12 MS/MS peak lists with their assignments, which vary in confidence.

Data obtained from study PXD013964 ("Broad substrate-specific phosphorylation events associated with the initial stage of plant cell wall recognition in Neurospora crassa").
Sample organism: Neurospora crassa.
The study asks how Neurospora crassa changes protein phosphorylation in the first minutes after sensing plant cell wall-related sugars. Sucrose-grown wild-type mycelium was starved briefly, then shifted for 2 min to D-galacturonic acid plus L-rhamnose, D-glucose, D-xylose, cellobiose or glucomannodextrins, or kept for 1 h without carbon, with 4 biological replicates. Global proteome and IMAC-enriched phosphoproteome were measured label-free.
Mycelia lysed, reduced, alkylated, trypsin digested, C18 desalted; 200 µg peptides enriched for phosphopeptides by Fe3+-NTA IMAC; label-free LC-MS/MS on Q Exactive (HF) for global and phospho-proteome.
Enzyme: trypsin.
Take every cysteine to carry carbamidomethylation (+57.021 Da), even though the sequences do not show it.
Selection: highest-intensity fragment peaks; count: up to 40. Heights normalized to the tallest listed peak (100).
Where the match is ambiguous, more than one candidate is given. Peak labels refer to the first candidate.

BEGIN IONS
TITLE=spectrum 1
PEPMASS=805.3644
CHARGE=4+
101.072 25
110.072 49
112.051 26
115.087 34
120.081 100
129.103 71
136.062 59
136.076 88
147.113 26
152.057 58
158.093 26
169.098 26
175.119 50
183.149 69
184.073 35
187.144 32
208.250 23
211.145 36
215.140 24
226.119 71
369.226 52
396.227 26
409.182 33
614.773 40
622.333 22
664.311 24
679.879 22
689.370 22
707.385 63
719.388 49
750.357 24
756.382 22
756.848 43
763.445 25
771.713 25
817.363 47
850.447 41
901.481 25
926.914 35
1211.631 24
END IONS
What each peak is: {"175.119": "y1+ +R", "369.226": "y3+ +PP", "817.363": "y7+", "409.182": "y7++", "614.773": "b11++", "664.311": "b12++ +V", "756.848": "b15++ +AGG", "158.093": "y1-NH3+", "622.333": "y6-H3PO4+", "719.388": "y7-H3PO4+", "756.382": "b7-H2O+", "926.914": "b19-H2O++", "101.072": "Imm-Q", "110.072": "Imm-H", "120.081": "Imm-F"}
Possible identities:
1) RFLGDQGDSDHVAGGPSSSPQFSAPPSS[Phospho]PPR selected as M+1, uncertain
2) RFLGDQGDSDHVAGGPSSSPQFSAPPS[Phospho]SPPR selected as M+1, outside chance

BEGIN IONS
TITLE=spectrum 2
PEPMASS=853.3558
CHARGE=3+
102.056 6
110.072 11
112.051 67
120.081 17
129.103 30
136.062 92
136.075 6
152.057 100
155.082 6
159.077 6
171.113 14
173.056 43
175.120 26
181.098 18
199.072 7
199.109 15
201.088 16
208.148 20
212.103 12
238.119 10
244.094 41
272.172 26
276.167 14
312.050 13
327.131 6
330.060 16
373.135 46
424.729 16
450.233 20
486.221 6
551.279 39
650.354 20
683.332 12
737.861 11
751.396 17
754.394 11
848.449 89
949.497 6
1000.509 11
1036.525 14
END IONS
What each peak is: {"175.120": "y1+ +R", "276.167": "y2+ +T", "450.233": "y4+ +SS", "551.279": "y5+ +T", "650.354": "y6+ +V", "751.396": "y7+ +T", "848.449": "y8+ +P", "424.729": "y8++", "949.497": "y9+ +T", "1036.525": "y10+ +S", "173.056": "b2+ +DG", "244.094": "b3+ +A", "373.135": "b4+ +E", "486.221": "b5+ +I", "737.861": "y16-H3PO4++", "155.082": "int. PG", "171.113": "int. TP-CO", "181.098": "int. TP-H2O", "199.109": "int. TP", "201.088": "int. AE", "212.103": "int. PGG", "102.056": "Imm-E"}
Possible identities:
1) DGAEIETST[Phospho]PGGSGT[Phospho]STPTVTSSTR selected as M+2, outside chance
2) DGAEIETST[Phospho]PGGS[Phospho]GTSTPTVTSSTR selected as M+2, outside chance
3) DGAEIETS[Phospho]TPGGSGT[Phospho]STPTVTSSTR selected as M+2, outside chance
4) DGAEIETS[Phospho]TPGGS[Phospho]GTSTPTVTSSTR selected as M+2, outside chance

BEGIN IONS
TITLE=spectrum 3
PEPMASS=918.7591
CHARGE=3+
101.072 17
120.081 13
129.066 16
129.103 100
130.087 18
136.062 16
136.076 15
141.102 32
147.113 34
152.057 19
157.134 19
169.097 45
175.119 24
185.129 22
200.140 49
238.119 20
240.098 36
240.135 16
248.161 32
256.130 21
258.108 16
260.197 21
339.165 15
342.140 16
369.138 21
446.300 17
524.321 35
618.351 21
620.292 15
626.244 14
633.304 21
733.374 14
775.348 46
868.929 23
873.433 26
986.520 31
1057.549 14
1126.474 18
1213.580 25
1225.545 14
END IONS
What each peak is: {"147.113": "y1+ +K", "260.197": "y2+ +L", "446.300": "y4+ +SV", "618.351": "y6+ +GD", "733.374": "y7+ +D", "129.103": "y1-H2O+", "130.087": "y1-NH3+", "873.433": "y9-H3PO4+", "986.520": "y10-H3PO4+", "1057.549": "y11-H3PO4+", "240.098": "b2-NH3+", "369.138": "b3-NH3+", "626.244": "b5-NH3+", "1126.474": "b9-NH3+", "1225.545": "b10-NH3+", "101.072": "a1+", "238.119": "int. PAS-H2O", "256.130": "int. PAS"}
Possible identities:
1) QQEQEQKEDVPASTALS[Phospho]ADGDSVLK selected as M+1, favoured
2) Q[Deamidated]QEQEQKEDVPASTALS[Phospho]ADGDSVLK, outside chance
Species: Neurospora crassa

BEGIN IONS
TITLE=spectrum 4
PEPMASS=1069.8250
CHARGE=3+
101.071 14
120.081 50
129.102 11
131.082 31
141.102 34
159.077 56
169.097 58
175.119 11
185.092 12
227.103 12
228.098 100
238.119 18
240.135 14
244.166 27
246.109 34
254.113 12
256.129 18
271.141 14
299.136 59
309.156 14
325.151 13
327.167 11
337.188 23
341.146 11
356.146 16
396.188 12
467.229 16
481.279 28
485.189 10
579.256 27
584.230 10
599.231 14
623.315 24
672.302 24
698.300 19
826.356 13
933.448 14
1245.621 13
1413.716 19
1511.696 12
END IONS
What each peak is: {"244.166": "y2+ +PK", "579.256": "y5+ +PAS[Phospho]", "672.302": "y12++", "1511.696": "y14+ +PA", "159.077": "b2+ +SA", "246.109": "b3+ +S", "129.102": "y1-H2O+", "481.279": "y5-H3PO4+", "698.300": "y6-H2O+", "826.356": "y7-H2O+", "1245.621": "y12-H3PO4+", "623.315": "y12-H3PO4++", "1413.716": "y14-H3PO4+", "228.098": "b3-H2O+", "299.136": "b4-H2O+", "396.188": "b5-H2O+", "467.229": "b6-H2O+", "131.082": "a2+", "141.102": "int. AP-CO", "169.097": "int. AP", "185.092": "int. PS", "227.103": "int. PE", "238.119": "int. SAP-H2O", "240.135": "int. APA", "256.129": "int. SAP", "327.167": "int. ASAP", "337.188": "int. APAP", "356.146": "int. PEE", "485.189": "int. PEEE", "599.231": "int. PEEEN", "101.071": "Imm-Q", "120.081": "Imm-F"}
Possible identities:
1) SASAPAPAPEEENVQFAPAPSSEVQHPAS[Phospho]PK, uncertain

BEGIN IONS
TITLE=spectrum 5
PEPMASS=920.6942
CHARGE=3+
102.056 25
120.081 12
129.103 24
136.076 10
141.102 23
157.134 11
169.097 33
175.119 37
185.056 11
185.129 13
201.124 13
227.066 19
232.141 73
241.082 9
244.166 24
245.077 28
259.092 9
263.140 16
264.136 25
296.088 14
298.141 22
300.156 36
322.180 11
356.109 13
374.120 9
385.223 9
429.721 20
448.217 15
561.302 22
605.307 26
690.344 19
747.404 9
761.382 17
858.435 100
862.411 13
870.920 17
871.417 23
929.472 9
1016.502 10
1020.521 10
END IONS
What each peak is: none
Possible identities: no confident match

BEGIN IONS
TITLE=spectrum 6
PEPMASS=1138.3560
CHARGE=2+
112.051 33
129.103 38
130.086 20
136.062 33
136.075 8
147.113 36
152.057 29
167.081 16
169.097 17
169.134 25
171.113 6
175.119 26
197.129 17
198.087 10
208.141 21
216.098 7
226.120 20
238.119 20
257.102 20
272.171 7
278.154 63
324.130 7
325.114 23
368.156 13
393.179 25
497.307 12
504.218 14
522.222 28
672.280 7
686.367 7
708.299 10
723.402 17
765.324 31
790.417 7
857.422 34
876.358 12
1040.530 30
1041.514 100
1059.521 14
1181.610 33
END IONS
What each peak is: {"147.113": "y1+ +K", "278.154": "y2+ +M", "393.179": "y3+ +D", "522.222": "y4+ +E", "708.299": "y5+ +W", "765.324": "y6+ +G", "216.098": "b2+ +QS", "129.103": "y1-H2O+", "130.086": "y1-NH3+", "504.218": "y4-H2O+", "876.358": "y7-NH3+", "198.087": "b2-H2O+"}
Possible identities:
1) QSGS[Phospho]AS[Phospho]DDDDDEQGWEDMK selected as M+1, favoured
2) QS[Phospho]GSAS[Phospho]DDDDDEQGWEDMK selected as M+1, outside chance
3) QS[Phospho]GS[Phospho]ASDDDDDEQGWEDMK selected as M+1, outside chance
Species: Neurospora crassa

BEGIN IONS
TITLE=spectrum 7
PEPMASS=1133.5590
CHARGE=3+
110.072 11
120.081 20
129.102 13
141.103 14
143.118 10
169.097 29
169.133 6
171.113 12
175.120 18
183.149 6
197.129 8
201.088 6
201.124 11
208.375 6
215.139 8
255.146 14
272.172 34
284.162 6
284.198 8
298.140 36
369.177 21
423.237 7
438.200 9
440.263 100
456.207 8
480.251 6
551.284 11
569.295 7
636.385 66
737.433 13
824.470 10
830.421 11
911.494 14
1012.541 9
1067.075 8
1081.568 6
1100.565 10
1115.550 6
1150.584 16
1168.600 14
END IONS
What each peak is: {"175.120": "y1+ +R", "272.172": "y2+ +P", "440.263": "y4+ +PA", "636.385": "y6+ +PV", "737.433": "y7+ +T", "824.470": "y8+ +S", "911.494": "y9+ +S", "1012.541": "y10+ +T", "171.113": "b2+ +GI", "284.198": "b3+ +I", "255.146": "y2-NH3+", "423.237": "y4-NH3+", "1081.568": "y11-H3PO4+", "1168.600": "y12-H3PO4+", "143.118": "a2+", "141.103": "int. PA-CO", "169.097": "int. PA", "169.133": "int. PV-CO", "197.129": "int. PV", "201.088": "int. AE", "201.124": "int. SI", "215.139": "int. IT", "298.140": "int. PAE", "369.177": "int. PAEA", "456.207": "int. PAEAS", "569.295": "int. PAEASL", "120.081": "Imm-F"}
Possible identities:
1) GIITDDAFDSITSLLPAEASLSS[Phospho]TSSTPVPAPR selected as M+2, favoured
2) GIITDDAFDSITSLLPAEASLS[Phospho]STSSTPVPAPR selected as M+2, outside chance
Species: Neurospora crassa

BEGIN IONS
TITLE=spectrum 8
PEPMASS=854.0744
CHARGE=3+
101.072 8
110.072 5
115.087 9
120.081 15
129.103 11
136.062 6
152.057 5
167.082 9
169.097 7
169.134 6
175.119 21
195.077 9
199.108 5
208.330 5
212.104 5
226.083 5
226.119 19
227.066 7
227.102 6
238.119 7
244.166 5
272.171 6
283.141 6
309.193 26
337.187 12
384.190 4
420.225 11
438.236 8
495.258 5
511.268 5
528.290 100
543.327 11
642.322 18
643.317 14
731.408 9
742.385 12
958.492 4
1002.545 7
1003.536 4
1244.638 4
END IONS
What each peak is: {"175.119": "y1+ +R", "528.290": "y4+ +PQQ", "643.317": "y5+ +D", "742.385": "y6+ +V", "1002.545": "y8+ +FL", "1244.638": "y11+ +GGQ", "511.268": "y4-NH3+", "238.119": "b3-H3PO4+", "337.187": "b4-H3PO4+", "438.236": "b5-H3PO4+", "495.258": "b6-H3PO4+", "212.104": "int. GGP", "226.119": "int. PQ", "283.141": "int. GPQ", "384.190": "int. TGPQ", "101.072": "Imm-Q", "120.081": "Imm-F"}
Possible identities:
1) AS[Phospho]PVTGPQTGGGPQGGQFLVDPQQR selected as M+1, probable
Molecular formula: C106H168N33O39P
Theoretical neutral mass: 2558.1915 Da
Share of listed intensity explained: 57%
Bonds covered: 6 of 24
Species: Neurospora crassa
Order not fixed by the main ion series: A1-Q14, G15-Q17, F18-L19, P22-Q24

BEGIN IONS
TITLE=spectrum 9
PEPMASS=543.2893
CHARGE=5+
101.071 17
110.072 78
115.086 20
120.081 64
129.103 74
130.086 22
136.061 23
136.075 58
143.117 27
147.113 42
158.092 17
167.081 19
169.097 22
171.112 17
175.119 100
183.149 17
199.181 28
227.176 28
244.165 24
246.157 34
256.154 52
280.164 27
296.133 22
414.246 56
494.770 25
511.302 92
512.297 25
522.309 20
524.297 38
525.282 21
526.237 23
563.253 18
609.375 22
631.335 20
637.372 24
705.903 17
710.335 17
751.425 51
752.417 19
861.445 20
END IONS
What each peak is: {"175.119": "y1+ +R", "246.157": "y2+ +A", "414.246": "y4+ +PA", "511.302": "y5+ +P", "256.154": "y5++", "524.297": "b6+", "637.372": "b7+ +I", "751.425": "b8+ +N", "861.445": "b17++", "158.092": "y1-NH3+"}
Possible identities:
1) RGPVGGINPPPGRS[Phospho]PTTATPPLPPAAR selected as M+1, uncertain
2) RGPVGGINPPPGRSPTTAT[Phospho]PPLPPAAR selected as M+1, outside chance
3) RGPVGGINPPPGRSPT[Phospho]TATPPLPPAAR selected as M+1, outside chance
4) RGPVGGINPPPGRSPTT[Phospho]ATPPLPPAAR selected as M+1, outside chance
Species: Neurospora crassa

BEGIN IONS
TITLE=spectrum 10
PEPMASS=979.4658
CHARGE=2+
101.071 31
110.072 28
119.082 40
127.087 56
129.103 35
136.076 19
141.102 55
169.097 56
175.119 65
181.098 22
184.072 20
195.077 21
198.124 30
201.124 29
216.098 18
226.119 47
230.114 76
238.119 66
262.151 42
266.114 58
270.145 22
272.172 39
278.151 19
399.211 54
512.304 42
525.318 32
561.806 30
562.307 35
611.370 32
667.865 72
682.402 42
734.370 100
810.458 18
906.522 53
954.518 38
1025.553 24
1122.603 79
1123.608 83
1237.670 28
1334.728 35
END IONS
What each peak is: {"175.119": "y1+ +R", "272.172": "y2+ +P", "525.318": "y5+ +PGV", "906.522": "y9+", "1237.670": "y12+ +PFS", "1334.728": "y13+ +P", "667.865": "y13++", "1122.603": "y11-H2O+", "561.806": "y11-H2O++", "562.307": "y11-H2O++ isotope", "1123.608": "y11-H2O+ isotope"}
Possible identities:
1) S[Phospho]SNPGTPPFSPGLNPGVPR, outside chance
2) SS[Phospho]NPGTPPFSPGLNPGVPR, outside chance
3) SSNPGT[Phospho]PPFSPGLNPGVPR, outside chance

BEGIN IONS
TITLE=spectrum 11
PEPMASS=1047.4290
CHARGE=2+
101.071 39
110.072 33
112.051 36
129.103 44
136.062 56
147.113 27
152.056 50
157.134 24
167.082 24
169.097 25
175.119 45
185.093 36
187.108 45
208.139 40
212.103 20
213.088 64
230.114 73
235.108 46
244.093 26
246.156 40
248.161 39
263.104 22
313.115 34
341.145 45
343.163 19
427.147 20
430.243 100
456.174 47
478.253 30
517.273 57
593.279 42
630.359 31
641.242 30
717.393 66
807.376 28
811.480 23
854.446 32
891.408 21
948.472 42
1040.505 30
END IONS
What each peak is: {"147.113": "y1+ +K", "248.161": "y2+ +T", "478.253": "y4+ +TE", "593.279": "y5+ +D", "807.376": "y7+ +DV", "263.104": "b2+ +DF", "129.103": "y1-H2O+", "235.108": "a2+", "101.071": "Imm-Q"}
Possible identities:
1) DFTQNSES[Phospho]GQLDVDTETK, uncertain
2) DFTQNS[Phospho]ESGQLDVDTETK, outside chance
3) DFT[Phospho]QNSESGQLDVDTETK, outside chance
Species: Neurospora crassa

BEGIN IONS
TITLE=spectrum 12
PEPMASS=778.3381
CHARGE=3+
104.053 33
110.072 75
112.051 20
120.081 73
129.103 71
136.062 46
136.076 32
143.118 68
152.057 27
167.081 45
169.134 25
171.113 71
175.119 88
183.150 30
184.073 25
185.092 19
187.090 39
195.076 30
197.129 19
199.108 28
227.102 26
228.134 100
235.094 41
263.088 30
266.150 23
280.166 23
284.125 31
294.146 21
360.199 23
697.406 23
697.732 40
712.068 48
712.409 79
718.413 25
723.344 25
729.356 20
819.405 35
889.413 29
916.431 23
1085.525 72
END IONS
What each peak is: {"175.119": "y1+ +R", "889.413": "y8+", "1085.525": "y10+ +PV", "819.405": "y15++", "263.088": "b2+ +MM", "235.094": "a2+", "104.053": "Imm-M", "110.072": "Imm-H"}
Possible identities:
1) MMAPS[Phospho]PVMGQHPVGWNWGGGR selected as M+1, uncertain